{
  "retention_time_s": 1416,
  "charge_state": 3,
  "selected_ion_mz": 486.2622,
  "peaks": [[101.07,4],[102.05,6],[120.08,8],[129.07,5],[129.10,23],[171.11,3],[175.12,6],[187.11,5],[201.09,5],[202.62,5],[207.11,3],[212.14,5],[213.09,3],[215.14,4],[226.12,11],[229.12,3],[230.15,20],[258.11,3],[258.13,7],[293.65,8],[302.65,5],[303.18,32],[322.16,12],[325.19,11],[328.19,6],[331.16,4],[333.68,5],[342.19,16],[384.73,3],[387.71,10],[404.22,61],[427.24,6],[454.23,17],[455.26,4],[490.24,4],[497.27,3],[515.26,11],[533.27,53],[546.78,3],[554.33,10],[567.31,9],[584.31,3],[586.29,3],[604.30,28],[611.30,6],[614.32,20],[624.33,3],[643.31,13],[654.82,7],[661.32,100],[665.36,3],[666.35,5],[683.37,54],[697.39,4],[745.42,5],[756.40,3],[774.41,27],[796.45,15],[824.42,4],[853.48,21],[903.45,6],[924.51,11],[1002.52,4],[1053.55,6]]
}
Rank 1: TKPQVEIGAETGAR
P(correct): 98%
Modified residues: none
Backbone bonds with an ion: 10 of 13
Precursor neutral mass: 1455.765 Da
Marked peaks: imm. Q 101.07, imm. E 102.05, internal GA 129.07, internal IG 171.11, y(1)+ 175.12, internal AE 201.09, y(4)++ 202.62, b(2)-H2O+ 212.14, internal PQ 226.12, internal VE 229.12, b(2)+ 230.15, internal GAE 258.11, y(5)-H2O++ 258.13, y(6)-H2O++ 293.65, y(6)++ 302.65, y(3)+ 303.18, y(7)-H2O++ 322.16, internal PQV 325.19, y(7)++ 331.16, b(6)-NH3++ 333.68, b(6)++ 342.19, y(8)++ 387.71, y(4)+ 404.22, b(8)++ 427.24, internal PQVE 454.23, b(4)+ 455.26, y(5)-H2O+ 515.26, y(5)+ 533.27, b(5)+ 554.33, internal PQVEI 567.31, y(6)-H2O+ 586.29, y(6)+ 604.30, y(12)++ 614.32, internal PQVEIG 624.33, y(7)-H2O+ 643.31, y(7)+ 661.32, b(6)-H2O+ 665.36, b(6)-NH3+ 666.35, b(6)+ 683.37, y(8)-H2O+ 756.40, y(8)+ 774.41, b(7)+ 796.45, b(8)+ 853.48, y(9)+ 903.45, b(9)+ 924.51, y(10)+ 1002.52, b(10)+ 1053.55

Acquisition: Precursor fragmentation: HCD. These are synthetic peptides, not a digest.